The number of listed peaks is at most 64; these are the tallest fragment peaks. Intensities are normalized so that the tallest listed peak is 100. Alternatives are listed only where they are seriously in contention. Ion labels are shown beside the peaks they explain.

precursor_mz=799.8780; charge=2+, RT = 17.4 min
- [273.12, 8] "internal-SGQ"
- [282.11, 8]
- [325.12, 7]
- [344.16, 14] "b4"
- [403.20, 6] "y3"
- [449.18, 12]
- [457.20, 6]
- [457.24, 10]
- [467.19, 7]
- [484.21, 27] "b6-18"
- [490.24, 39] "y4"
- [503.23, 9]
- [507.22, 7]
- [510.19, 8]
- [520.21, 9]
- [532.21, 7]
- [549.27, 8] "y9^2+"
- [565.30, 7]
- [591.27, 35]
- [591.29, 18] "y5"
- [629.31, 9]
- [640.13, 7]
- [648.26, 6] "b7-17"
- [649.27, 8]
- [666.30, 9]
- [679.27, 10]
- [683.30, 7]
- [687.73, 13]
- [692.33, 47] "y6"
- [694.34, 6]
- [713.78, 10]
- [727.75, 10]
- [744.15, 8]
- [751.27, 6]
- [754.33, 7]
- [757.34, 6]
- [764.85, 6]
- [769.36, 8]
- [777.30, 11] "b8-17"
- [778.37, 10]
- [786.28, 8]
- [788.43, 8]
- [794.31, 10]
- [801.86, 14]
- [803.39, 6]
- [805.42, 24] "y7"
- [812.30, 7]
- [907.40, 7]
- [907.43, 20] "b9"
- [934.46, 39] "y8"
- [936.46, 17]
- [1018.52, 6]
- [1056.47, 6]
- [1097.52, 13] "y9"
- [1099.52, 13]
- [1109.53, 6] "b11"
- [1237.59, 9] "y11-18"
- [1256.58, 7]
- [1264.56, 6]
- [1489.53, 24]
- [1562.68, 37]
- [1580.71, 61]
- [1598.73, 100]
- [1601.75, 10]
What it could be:
1. ASGQSAYELTTSNNR - 99%
Modified residues: none | Chemical formula: C64H103N21O27 | Calculated monoisotopic mass: 1597.7332 Da | Share of listed intensity explained: 32% | Protein match: TonB-dependent receptor (CCNA_01859, A0A0H3C8C8) | Position in protein: 600-614 | Taxon: Caulobacter vibrioides | Neutral mass: 1597.741 Da

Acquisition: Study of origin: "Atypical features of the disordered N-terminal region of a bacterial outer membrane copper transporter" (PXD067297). The biological material was derived from Caulobacter vibrioides NA1000. Sample conditions: strain: NA1000; medium: PYE. Proteolysis was carried out with trypsin. MS instrument: timsTOF Pro.